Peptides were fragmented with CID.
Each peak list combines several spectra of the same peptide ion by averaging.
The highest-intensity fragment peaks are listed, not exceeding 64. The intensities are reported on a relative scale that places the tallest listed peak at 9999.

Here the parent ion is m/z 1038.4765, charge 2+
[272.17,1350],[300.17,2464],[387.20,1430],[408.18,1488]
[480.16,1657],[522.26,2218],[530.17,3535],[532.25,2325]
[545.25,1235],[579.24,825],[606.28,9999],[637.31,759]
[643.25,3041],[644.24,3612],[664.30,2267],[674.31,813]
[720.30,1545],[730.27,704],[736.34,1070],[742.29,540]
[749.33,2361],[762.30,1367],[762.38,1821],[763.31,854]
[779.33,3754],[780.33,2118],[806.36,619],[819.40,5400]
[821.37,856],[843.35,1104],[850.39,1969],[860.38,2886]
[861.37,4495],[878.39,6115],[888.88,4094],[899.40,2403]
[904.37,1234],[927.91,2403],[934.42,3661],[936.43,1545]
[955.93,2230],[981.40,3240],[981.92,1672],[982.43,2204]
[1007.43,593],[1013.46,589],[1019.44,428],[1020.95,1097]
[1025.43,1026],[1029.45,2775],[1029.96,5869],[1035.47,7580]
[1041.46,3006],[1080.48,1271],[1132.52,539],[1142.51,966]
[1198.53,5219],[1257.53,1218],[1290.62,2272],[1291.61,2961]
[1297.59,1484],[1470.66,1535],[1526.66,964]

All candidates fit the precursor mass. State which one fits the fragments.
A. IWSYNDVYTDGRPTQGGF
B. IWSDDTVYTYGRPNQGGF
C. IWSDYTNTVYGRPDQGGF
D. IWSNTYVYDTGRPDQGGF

Candidate A.

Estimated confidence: 0.99
Peak identities: 606.28 (y6); 1035.47 (y10); 878.39 (b7); 1029.96 (parent-NH3++); 819.40 (y8); 1198.53 (y11); 861.37 (b7-NH3); 888.88 (y16++); 779.33 (b6); 934.42 (y9); 1041.46 (b8); 860.38 (b7-H2O); 1029.45 (parent-H2O++); 300.17 (b2); 532.25 (b4-H2O); 664.30 (b5); 955.93 (b17++); 982.43 (y17++ M+1); 780.33 (b6 M+1); 850.39 (a7); 762.38 (y7); 981.92 (y17++); 480.16 (SYND internal); 1470.66 (b12); 408.18 (y4); 1297.59 (y12); 387.20 (b3); 762.30 (b6-NH3); 272.17 (a2); 1257.53 (b10); 1142.51 (b9); 1526.66 (y14); 763.31 (b6-NH3 M+1); 1013.46 (a8)